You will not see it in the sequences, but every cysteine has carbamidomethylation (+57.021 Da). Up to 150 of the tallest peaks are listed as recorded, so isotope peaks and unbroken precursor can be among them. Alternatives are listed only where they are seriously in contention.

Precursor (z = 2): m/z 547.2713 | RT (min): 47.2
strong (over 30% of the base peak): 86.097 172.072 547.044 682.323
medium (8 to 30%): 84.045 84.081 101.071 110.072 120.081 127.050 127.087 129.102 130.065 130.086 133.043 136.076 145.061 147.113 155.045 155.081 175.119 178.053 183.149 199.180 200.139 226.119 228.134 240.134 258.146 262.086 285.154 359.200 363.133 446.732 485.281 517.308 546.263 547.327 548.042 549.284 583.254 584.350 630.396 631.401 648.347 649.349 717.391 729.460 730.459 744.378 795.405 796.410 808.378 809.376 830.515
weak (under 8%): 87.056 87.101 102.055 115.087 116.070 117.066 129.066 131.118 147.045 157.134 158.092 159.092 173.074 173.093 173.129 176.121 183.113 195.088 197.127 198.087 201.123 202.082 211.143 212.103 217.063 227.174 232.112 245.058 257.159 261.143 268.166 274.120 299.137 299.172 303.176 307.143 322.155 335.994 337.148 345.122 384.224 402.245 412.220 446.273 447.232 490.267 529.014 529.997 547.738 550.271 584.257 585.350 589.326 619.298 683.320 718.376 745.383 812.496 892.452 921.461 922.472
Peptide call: SGGPLVCFEK [99%]
Modifications: only the fixed ones
Precursor error: +0.6 ppm
Cleavages seen: 6 of 9
Peptide ends: one end was not made by the enzyme
Order taken from the database: S1-G2, C7-E9
Peak identities: imm. L/I 86.097; y5 682.323; y1-H2O 129.102; y4 583.254; imm. F 120.081; imm. K-NH3 84.081; y1 147.113; y7++ 446.732; y6 795.405; imm. E-H2O 84.045; b2 145.061; y2-H2O 258.146; imm. C(cam) 133.043; y1-NH3 130.086; b2-H2O 127.050; y6 M+1 796.410; internal GPL 268.166; imm. E 102.055; y4 M+1 584.257; y7++ M+1 447.232; imm. L/I M+1 87.101; b4 299.137; b3 202.082; b5 412.220; a5 384.224; a2 117.066; internal GGP 212.103; y7 892.452

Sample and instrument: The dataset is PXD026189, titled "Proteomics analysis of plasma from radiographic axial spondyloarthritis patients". This one is from Homo sapiens. The sample: material: depleted plasma; treatment: adalimumab; clinical group: axial spondyloarthritis, non-responder. The digest was prepared with trypsin. Measured on Q Exactive HF.